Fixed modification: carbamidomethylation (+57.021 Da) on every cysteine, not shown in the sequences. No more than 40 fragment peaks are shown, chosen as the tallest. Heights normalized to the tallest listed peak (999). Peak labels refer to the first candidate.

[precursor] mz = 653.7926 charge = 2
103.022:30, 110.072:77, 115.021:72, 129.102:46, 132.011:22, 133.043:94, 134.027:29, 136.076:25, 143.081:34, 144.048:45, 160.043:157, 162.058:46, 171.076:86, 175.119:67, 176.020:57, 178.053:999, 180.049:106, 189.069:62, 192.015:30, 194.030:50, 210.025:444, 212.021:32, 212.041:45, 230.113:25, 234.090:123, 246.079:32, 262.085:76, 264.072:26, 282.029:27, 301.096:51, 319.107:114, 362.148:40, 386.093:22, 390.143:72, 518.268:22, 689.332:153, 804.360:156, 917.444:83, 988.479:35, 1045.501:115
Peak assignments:
175.119,y1 +R
518.268,y4 +TNQ
689.332,y6 +GN
804.360,y7 +D
917.444,y8 +I
988.479,y9 +A
1045.501,y10 +G
262.085,b2 +CT
319.107,b3 +G
390.143,b4 +A
301.096,b3-H2O
133.043,a1
234.090,a2
362.148,a4
230.113,int(TGA)
Possible peptides:
#1 CTGAIDGNTNQR (confidence 0.99)
Modifications: only the fixed ones
Formula: C49H83N19O21S
Share of listed intensity explained: 32%
Cleavages seen: 7 of 11
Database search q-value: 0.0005
Neutral mass: 1305.571 Da

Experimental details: The specimen is from Macrostomum lignano. The sample: strain: DV1; material: adhesive footprints. Digest: trypsin. Mass spectrometer Q Exactive, fragmentation HCD.